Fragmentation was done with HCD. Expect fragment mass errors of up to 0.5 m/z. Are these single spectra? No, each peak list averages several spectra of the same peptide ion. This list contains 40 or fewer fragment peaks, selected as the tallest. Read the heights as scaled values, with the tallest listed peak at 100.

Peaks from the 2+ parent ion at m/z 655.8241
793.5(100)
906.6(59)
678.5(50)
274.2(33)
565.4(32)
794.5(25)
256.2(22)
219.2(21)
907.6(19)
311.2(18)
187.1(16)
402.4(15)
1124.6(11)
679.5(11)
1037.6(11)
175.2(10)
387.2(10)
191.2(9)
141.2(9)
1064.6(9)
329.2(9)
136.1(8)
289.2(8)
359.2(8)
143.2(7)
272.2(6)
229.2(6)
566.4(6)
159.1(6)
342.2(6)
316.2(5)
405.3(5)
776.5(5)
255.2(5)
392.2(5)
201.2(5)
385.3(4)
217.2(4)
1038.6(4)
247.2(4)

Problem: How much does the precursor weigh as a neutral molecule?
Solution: 1309.634 Da; that is (m/z − 1.00728) times 2.

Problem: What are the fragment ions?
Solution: {"136.1": "imm(Y)", "159.1": "a2", "175.2": "y1", "187.1": "b2", "256.2": "b3-H2O", "272.2": "y2-NH3", "274.2": "b3", "289.2": "y2", "385.3": "y3-NH3", "387.2": "b4-H2O", "402.4": "y3", "405.3": "b4", "565.4": "y4", "566.4": "y4 M+1", "678.5": "y5", "679.5": "y5 M+1", "776.5": "y6-NH3", "793.5": "y6", "794.5": "y6 M+1", "906.6": "y7", "907.6": "y7 M+1", "1037.6": "y8", "1038.6": "y8 M+1", "1124.6": "y9"}

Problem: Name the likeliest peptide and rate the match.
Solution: {"ADSMIDLYLNR": 0.99}

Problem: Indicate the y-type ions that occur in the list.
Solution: y1, y2, y3, y4, y5, y6, y7, y8 and y9.

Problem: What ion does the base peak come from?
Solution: m/z 793.5 is assigned as y6, that is, the last 6 residues (DLYLNR), charge 1+.

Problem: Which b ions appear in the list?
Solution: b2, b3 and b4.

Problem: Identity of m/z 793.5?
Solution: Identity of m/z 793.5: y6 - the last 6 residues (DLYLNR), charge 1+.